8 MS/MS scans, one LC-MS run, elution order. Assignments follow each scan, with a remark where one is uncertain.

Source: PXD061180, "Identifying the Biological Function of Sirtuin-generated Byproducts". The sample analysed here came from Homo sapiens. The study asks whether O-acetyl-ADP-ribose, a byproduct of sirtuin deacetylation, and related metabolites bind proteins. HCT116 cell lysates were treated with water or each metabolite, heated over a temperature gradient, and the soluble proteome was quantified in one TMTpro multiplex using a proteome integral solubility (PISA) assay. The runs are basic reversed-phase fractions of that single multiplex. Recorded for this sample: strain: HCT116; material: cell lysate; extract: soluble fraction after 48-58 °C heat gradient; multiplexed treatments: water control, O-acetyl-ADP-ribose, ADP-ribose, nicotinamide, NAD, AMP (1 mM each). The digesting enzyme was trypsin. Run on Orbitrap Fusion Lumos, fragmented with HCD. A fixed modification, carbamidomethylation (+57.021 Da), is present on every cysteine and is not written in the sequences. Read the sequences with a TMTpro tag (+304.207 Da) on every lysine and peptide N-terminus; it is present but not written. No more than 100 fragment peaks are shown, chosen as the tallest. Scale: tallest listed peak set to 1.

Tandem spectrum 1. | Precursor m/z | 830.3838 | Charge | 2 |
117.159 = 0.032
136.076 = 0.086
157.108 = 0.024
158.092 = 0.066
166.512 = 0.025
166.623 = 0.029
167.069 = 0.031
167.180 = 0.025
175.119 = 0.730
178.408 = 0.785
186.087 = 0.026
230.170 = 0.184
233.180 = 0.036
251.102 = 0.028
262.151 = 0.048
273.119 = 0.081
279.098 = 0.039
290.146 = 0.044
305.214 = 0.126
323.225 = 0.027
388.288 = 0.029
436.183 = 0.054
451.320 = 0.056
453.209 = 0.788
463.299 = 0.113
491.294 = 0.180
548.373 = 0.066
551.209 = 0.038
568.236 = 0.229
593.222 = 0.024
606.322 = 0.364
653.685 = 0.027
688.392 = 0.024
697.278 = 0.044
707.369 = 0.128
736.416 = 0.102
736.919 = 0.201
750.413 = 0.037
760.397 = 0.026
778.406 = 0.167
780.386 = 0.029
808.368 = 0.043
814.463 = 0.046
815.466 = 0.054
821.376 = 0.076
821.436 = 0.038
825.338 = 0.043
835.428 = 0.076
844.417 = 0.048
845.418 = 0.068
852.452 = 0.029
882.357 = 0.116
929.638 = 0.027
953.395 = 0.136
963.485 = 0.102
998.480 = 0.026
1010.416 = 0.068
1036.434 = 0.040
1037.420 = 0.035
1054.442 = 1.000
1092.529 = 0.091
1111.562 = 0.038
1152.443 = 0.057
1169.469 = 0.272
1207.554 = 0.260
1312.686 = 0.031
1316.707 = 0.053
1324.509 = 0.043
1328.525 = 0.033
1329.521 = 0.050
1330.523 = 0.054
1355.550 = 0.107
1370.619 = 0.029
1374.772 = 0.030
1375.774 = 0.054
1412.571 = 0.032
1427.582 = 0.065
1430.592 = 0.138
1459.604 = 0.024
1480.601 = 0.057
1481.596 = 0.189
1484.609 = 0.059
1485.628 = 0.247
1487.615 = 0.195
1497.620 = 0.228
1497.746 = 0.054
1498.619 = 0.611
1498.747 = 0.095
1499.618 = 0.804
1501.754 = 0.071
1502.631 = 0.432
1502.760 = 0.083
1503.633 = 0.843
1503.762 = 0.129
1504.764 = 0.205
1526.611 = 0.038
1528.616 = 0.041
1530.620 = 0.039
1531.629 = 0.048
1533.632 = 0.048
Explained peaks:
175.119	y1+ +R
290.146	y2+ +D
453.209	y3+ +Y
568.236	y4+ +D
697.278	y5+ +E
825.338	y6+ +Q
882.357	y7+ +G
953.395	y8+ +A
1054.442	y9+ +T
1169.469	y10+ +D
491.294	b1+ +W
606.322	b2+ +D
707.369	b3+ +T
778.406	b4+ +A
835.428	b5+ +G
963.485	b6+ +Q
1092.529	b7+ +E
1207.554	b8+ +D
1370.619	b9+ +Y
157.108	y1-H2O+
158.092	y1-NH3+
273.119	y2-NH3+
436.183	y3-NH3+
551.209	y4-NH3+
1036.434	y9-H2O+
1037.420	y9-NH3+
1152.443	y10-NH3+
760.397	b4-H2O+
463.299	a1+
750.413	a4+
821.376	parent-H2O++
186.087	int GQ
251.102	int DY-CO
279.098	int DY
136.076	Imm-Y
305.214	intact tag
Possible peptides:
  WDTAGQEDYDR, secure, 99%
Modified residues: only the fixed ones
Matched intensity: 43%
Neutral mass: 1658.753 Da

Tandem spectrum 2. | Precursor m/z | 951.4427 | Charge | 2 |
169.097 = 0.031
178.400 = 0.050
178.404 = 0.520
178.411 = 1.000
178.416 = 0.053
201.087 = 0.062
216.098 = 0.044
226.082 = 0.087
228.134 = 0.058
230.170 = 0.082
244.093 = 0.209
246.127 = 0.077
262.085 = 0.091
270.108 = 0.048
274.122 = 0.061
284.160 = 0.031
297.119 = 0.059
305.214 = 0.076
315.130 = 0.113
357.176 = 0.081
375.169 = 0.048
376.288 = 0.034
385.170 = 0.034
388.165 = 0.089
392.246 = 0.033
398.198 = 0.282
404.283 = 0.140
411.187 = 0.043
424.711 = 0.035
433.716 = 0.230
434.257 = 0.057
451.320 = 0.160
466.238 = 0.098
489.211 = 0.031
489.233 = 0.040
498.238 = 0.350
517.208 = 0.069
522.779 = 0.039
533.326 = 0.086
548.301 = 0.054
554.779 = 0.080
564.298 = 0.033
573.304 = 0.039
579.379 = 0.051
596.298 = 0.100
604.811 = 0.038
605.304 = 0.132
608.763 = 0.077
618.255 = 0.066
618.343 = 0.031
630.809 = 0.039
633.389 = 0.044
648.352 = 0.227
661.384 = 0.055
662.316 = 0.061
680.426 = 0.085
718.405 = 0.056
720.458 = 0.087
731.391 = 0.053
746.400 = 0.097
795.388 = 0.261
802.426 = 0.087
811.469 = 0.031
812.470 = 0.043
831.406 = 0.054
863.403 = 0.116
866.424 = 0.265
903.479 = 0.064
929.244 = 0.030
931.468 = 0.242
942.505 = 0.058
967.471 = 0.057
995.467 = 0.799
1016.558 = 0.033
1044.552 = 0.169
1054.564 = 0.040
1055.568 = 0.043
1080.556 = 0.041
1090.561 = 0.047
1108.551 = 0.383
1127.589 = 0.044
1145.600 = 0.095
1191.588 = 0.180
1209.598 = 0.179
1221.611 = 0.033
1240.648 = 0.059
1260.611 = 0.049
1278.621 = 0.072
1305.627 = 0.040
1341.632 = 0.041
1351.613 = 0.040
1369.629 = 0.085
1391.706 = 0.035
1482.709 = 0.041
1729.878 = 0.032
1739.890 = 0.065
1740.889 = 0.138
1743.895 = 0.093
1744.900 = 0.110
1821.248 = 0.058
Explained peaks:
404.283	b1+ +V
533.326	b2+ +E
648.352	b3+ +D
795.388	b4+ +M(ox)
866.424	b5+ +A
995.467	b6+ +E
1108.551	b7+ +L
1209.598	b8+ +T
1369.629	b9+ +C
1482.709	b10+ +L
731.391	b4-CH4SO+
802.426	b5-CH4SO+
931.468	b6-CH4SO+
1044.552	b7-CH4SO+
1145.600	b8-CH4SO+
1191.588	b8-H2O+
1305.627	b9-CH4SO+
1351.613	b9-H2O+
376.288	a1+
967.471	a6+
1080.556	a7+
1341.632	a9+
297.119	int NEA-H2O
315.130	int NEA
357.176	int LNE
375.169	int LTC
388.165	int CLN
489.211	int TCLN
517.208	int CLNE
305.214	intact tag
Possible peptides:
  VEDM(ox)AELTCLNEAS, secure, 99%
Modified residues: oxidation on M4
Matched intensity: 39%
Neutral mass: 1900.871 Da

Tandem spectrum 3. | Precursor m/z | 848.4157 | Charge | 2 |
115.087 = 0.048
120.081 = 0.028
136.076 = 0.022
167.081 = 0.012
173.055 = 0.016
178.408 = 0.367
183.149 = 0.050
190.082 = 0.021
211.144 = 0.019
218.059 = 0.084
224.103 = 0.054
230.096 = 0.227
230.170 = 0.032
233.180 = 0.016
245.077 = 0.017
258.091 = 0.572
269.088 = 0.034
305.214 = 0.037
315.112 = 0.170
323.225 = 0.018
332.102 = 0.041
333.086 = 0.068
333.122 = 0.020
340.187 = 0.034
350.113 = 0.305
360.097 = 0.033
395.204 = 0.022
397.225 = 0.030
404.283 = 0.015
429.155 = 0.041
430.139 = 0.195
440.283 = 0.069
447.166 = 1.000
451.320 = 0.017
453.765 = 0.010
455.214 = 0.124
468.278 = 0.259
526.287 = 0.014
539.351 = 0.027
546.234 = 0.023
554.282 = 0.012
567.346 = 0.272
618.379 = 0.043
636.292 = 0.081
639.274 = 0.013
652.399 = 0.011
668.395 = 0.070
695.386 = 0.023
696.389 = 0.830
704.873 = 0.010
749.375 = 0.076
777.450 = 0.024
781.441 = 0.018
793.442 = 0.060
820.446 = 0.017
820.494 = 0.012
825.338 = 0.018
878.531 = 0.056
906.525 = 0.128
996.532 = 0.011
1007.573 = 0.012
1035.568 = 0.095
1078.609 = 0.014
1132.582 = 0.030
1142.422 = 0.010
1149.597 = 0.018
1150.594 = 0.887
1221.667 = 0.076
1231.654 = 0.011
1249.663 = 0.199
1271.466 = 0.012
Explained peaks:
190.082	y2+ +GN
350.113	y3+ +C
447.166	y4+ +P
546.234	y5+ +V
468.278	b1+ +Y
567.346	b2+ +V
696.389	b3+ +E
793.442	b4+ +P
906.525	b5+ +I
1035.568	b6+ +E
1150.594	b7+ +D
1249.663	b8+ +V
173.055	y2-NH3+
332.102	y3-H2O+
333.086	y3-NH3+
429.155	y4-H2O+
430.139	y4-NH3+
1132.582	b7-H2O+
1231.654	b8-H2O+
440.283	a1+
539.351	a2+
668.395	a3+
878.531	a5+
1007.573	a6+
1221.667	a8+
183.149	int PI-CO
211.144	int PI
218.059	int CG
230.096	int PC-CO
245.077	int ED
258.091	int PC
315.112	int PCG
340.187	int EPI
455.214	int PIED
554.282	int PIEDV
136.076	Imm-Y
305.214	intact tag
Possible peptides:
  YVEPIEDVPCGN, secure, 99%
Modified residues: only the fixed ones
Matched intensity: 84%
Neutral mass: 1694.817 Da

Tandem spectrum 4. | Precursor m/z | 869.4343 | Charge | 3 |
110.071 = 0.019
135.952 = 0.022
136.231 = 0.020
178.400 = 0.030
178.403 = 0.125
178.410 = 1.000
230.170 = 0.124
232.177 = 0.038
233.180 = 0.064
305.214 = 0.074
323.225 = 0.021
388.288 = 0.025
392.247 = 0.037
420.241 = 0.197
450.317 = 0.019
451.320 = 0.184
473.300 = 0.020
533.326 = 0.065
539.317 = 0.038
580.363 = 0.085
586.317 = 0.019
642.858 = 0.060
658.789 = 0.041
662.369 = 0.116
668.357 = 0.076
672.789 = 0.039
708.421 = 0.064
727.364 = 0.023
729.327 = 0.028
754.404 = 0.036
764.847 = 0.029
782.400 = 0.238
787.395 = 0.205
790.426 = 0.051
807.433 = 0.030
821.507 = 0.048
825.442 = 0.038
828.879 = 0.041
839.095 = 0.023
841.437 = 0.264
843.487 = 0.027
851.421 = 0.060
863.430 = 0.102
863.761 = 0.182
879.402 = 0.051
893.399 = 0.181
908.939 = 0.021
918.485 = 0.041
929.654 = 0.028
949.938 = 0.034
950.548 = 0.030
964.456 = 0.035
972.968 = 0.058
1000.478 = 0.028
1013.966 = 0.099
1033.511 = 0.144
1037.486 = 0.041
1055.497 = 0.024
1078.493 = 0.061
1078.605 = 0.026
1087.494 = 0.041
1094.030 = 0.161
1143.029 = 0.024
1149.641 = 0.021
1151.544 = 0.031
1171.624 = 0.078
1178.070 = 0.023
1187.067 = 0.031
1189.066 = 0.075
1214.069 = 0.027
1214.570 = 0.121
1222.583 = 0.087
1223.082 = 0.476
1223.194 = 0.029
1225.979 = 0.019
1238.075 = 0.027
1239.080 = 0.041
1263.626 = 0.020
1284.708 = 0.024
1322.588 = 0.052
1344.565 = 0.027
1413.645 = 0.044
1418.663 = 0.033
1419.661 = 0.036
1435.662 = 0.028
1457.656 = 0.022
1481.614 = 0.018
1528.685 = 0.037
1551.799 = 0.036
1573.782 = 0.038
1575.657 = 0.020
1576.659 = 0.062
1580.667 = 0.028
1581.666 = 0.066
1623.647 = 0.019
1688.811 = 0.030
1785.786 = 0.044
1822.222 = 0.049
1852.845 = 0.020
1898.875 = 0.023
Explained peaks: -
Possible peptides: no reliable match
Neutral mass: 2605.281 Da

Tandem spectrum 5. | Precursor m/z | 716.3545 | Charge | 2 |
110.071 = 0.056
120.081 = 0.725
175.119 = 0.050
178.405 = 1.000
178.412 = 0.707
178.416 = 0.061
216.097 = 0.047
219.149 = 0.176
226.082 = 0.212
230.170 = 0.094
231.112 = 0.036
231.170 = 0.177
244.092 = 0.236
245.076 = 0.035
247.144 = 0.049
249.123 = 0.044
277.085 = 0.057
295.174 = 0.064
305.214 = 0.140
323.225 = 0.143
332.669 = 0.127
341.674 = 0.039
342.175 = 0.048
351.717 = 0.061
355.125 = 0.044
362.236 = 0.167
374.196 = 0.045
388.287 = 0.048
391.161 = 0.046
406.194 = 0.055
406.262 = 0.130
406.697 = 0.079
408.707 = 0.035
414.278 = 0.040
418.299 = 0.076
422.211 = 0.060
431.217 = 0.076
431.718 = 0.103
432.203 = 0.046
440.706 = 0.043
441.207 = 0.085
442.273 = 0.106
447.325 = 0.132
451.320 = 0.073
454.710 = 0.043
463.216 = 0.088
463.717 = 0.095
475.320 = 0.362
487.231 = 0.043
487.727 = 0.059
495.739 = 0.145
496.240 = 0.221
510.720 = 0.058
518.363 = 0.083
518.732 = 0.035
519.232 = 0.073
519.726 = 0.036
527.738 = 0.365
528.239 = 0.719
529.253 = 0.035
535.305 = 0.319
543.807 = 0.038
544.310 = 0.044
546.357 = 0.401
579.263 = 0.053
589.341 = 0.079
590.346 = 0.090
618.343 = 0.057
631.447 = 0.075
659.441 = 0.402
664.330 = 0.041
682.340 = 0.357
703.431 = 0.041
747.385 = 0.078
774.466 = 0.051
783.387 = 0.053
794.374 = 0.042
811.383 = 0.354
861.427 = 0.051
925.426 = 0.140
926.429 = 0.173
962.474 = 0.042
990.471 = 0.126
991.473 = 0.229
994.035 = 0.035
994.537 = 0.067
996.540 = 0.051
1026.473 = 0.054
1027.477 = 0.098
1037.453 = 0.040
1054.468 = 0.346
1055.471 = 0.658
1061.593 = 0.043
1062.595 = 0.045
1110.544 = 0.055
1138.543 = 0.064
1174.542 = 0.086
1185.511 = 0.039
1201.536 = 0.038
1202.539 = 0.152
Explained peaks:
231.170	y2+ +VL
406.262	b1+ +T
535.305	b2+ +E
682.340	b3+ +M(ox)
811.383	b4+ +E
925.426	b5+ +N
1054.468	b6+ +E
1201.536	b7+ +F
618.343	b3-CH4SO+
664.330	b3-H2O+
747.385	b4-CH4SO+
861.427	b5-CH4SO+
990.471	b6-CH4SO+
783.387	a4+
1026.473	a6+
120.081	Imm-F
305.214	intact tag
Possible peptides:
  TEM(ox)ENEFVL, secure, 99%
Modified residues: oxidation on M3
Matched intensity: 24%
Neutral mass: 1430.694 Da

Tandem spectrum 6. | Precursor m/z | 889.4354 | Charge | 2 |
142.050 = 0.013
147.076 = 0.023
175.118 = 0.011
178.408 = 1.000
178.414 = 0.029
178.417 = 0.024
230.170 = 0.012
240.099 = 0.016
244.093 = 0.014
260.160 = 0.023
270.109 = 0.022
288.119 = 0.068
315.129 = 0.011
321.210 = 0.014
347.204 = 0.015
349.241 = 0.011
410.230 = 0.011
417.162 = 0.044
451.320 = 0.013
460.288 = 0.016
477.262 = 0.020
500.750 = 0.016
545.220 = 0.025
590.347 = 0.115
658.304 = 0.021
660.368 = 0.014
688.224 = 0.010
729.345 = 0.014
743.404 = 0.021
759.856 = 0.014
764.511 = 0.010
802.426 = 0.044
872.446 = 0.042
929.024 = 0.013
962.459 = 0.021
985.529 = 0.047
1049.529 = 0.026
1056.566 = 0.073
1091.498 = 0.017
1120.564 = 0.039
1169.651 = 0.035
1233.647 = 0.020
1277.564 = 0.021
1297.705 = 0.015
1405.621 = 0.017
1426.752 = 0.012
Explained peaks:
147.076	y1+ +Q
260.160	y2+ +L
477.262	b2+ +GD
590.347	b3+ +L
802.426	b5+ +PD
962.459	b6+ +C
1091.498	b7+ +E
1277.564	b9+ +AD
1405.621	b10+ +Q
Possible peptides:
  GDLPDCEADQLLQ, probable, 90%
Modified residues: only the fixed ones
Matched intensity: 14%
Neutral mass: 1776.856 Da

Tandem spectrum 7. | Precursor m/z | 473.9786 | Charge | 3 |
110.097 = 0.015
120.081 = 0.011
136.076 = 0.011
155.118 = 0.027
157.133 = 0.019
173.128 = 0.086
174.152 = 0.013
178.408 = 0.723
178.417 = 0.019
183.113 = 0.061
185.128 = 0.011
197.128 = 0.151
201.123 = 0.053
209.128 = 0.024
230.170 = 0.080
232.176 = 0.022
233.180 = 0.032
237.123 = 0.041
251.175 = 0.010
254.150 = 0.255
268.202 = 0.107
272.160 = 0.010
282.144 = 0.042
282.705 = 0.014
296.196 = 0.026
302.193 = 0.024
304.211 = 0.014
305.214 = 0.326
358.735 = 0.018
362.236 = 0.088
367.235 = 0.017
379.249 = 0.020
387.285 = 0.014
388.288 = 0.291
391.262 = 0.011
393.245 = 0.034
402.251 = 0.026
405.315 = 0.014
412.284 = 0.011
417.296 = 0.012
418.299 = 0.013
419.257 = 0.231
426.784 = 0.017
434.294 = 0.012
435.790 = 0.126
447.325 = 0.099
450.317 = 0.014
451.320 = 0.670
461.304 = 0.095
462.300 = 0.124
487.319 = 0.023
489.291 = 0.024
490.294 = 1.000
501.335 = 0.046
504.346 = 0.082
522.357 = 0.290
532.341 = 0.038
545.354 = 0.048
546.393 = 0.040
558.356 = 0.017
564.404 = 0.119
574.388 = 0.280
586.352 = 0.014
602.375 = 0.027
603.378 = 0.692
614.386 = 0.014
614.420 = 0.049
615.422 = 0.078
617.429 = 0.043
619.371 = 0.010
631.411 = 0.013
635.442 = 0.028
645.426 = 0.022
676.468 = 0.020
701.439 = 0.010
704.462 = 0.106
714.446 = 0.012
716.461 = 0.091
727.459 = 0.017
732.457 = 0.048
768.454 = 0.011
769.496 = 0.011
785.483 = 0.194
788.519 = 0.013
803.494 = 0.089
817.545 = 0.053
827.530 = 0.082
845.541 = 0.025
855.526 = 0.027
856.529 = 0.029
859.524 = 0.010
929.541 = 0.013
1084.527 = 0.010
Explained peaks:
451.320	y1+ +K
522.357	y2+ +A
635.442	y3+ +L
704.462	y4+ +S(-h2o)
817.545	y5+ +L
501.335	y7++ +AL
419.257	b1+ +N
490.294	b2+ +A
603.378	b3+ +L
716.461	b4+ +L
785.483	b5+ +S(-h2o)
434.294	y1-NH3+
504.346	y2-H2O+
617.429	y3-H2O+
586.352	b3-NH3+
768.454	b5-NH3+
391.262	a1+
462.300	a2+
155.118	int LS(-h2o)-CO
157.133	int AL-CO
183.113	int LS(-h2o)
185.128	int AL
254.150	int S(-h2o)LA
296.196	int LLS(-h2o)
367.235	int ALLS(-h2o)
305.214	intact tag
Possible peptides:
  NALLS(-h2o)LAK, probable, 85%
  another sequence or form, outside chance, 15%
Modified residues: dehydration on S5
Matched intensity: 55%
Neutral mass: 1418.914 Da

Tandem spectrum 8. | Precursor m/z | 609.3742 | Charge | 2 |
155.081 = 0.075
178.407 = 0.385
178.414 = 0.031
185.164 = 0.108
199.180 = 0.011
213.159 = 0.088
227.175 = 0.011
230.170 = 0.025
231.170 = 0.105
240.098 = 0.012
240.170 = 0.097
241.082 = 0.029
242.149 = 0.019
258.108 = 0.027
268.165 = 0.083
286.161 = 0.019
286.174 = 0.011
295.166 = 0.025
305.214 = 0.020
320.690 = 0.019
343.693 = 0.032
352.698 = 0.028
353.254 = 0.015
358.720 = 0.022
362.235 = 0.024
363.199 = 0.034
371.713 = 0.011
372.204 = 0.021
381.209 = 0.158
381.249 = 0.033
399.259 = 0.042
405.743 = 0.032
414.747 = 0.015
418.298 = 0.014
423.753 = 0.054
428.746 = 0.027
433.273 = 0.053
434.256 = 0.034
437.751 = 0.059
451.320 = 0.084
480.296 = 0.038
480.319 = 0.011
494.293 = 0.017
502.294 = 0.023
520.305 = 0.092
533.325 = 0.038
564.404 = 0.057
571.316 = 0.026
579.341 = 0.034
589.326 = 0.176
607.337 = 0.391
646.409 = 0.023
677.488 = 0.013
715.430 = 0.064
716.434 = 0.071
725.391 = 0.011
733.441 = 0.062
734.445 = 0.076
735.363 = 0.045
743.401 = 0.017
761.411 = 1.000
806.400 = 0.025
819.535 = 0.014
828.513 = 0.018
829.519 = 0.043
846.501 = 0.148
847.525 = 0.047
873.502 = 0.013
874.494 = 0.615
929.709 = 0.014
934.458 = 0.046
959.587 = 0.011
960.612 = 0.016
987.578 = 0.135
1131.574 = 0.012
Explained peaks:
231.170	y2+ +VL
362.235	b1+ +G
433.273	b2+ +A
520.305	b3+ +S
607.337	b4+ +S
761.411	b6+ +PG
874.494	b7+ +I
987.578	b8+ +L
213.159	y2-H2O+
502.294	b3-H2O+
589.326	b4-H2O+
743.401	b6-H2O+
579.341	a4+
846.501	a7+
959.587	a8+
155.081	int PG
199.180	int IL-CO
227.175	int IL
268.165	int PGI
381.249	int PGIL
480.319	int PGILV
305.214	intact tag
Possible peptides:
  GASSPGILVL, secure, 99%
Modified residues: only the fixed ones
Matched intensity: 58%
Neutral mass: 1216.734 Da